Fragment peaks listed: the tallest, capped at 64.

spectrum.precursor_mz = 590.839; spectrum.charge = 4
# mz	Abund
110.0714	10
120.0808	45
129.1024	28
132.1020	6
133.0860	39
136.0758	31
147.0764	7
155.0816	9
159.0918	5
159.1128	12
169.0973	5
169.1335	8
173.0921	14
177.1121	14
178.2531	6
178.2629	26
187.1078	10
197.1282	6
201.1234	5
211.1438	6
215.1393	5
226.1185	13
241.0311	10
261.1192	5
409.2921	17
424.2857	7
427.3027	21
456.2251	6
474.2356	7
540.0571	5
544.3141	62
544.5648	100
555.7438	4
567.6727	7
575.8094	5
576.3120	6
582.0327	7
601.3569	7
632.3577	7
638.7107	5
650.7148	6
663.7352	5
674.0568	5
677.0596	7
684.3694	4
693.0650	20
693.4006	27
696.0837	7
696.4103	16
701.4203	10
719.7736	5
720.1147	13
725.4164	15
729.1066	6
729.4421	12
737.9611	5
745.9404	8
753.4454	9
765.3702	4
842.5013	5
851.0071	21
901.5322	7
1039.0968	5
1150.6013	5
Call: VSPGAFTPLVKLERLYLSKNQ (0.99)
Modifications: none | Theoretical neutral mass: 2359.3264 Da | Bond coverage: 11 of 20 | Measured neutral mass: 2359.327 Da
Peaks accounted for: {"y1": 147.0764, "y2": 261.1192, "y9++": 575.8094, "y10++": 632.3577, "y11++": 696.4103, "y12++": 745.9404, "y14++": 851.0071, "y14+++": 567.6727, "y15++": 901.5322, "y15+++": 601.3569, "y17+++": 674.0568, "y18++": 1039.0968, "y18+++": 693.0650, "y19+++": 725.4164, "y19++++": 544.3141, "b2": 187.1078, "y14-NH3++": 842.5013, "b2-H2O": 169.0973, "a2": 159.1128, "int(PGA)": 226.1185, "int(PGAFT)": 474.2356, "immonium F": 120.0808, "immonium Y": 136.0758, "y19++++ 13C": 544.5648, "y9++ 13C": 576.3120, "y18+++ 13C": 693.4006}

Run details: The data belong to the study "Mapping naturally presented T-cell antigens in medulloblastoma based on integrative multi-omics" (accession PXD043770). The sample was sourced from Homo sapiens. Conditions of this sample: material: brain tumor tissue; clinical group: medulloblastoma; extract: HLA class II immunoprecipitation (Tü39 and L243). These are peptides measured without any protease digest. Recorded with HCD fragmentation (instrument: Orbitrap Fusion Lumos).